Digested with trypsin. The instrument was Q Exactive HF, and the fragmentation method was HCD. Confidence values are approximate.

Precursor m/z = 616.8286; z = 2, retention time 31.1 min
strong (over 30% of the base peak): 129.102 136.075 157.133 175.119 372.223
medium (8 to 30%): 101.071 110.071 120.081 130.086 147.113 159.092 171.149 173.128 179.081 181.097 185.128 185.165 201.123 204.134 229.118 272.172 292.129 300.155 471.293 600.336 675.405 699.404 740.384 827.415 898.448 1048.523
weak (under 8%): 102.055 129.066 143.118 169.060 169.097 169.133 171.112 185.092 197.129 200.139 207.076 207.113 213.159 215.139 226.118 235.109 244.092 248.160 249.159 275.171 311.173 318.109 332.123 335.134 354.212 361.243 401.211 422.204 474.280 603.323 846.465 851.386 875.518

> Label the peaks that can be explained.
147.113 [y1]; 204.134 [y2]; 275.171 [y3]; 372.223 [y4]; 471.293 [y5]; 600.336 [y6]; 699.404 [y7]; 846.465 [y8]; 1048.523 [y10]; 185.128 [b2]; 300.155 [b3]; 129.102 [y1-H2O]; 130.086 [y1-NH3]; 354.212 [y4-H2O]; 157.133 [a2]; 226.118 [internal-PAG]; 102.055 [immonium E]; 120.081 [immonium F]

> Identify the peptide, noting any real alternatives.
LADSFVEVPAGK
Estimated confidence: 99%

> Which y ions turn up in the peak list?
y1, y2, y3, y4, y5, y6, y7, y8 and y10.

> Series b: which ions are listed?
b2 and b3.